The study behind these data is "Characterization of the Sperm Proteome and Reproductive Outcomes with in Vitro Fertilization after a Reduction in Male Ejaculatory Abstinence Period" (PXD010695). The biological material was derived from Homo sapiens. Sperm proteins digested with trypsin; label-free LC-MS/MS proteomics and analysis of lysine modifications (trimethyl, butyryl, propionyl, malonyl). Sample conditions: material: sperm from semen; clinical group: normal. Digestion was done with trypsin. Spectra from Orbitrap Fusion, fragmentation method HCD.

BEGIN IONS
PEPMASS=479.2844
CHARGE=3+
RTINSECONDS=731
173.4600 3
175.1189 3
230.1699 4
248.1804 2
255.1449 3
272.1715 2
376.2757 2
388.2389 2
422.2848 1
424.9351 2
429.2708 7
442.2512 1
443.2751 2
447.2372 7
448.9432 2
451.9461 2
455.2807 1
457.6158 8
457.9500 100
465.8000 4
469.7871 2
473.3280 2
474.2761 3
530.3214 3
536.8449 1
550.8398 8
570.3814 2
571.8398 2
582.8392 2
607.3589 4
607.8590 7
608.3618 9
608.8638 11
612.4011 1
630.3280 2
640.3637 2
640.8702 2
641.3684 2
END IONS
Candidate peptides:
  (tmt)-M(ox)ESTIK(tmt)PR, 0.90
Molecular formula: C56[13C]8H112N14[15N]2O18S | Monoisotopic mass: 1434.8270 Da | Precursor mass error: +3.0 ppm | Backbone bonds with an ion: 5 of 7 | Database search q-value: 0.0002 | Protein match: MICOS complex subunit MIC25 (CHCHD6, Q9BRQ6) | Position in protein: 184-191 | Protein's organism: Homo sapiens | Stretches of unproven order: T4-K6
What each peak is: y1+ (175.12) | y2+ (272.17) | y5++ (422.28) | y6++ (465.80) | y7++ (530.32) | b6++ (582.84) | y2-NH3+ (255.14) | y3-NH3+ (612.40) | b2-CH4SO+ (442.25) | b4-CH4SO+ (630.33) | p-CH4SO+++ (457.95) | cleaved tag (230.17)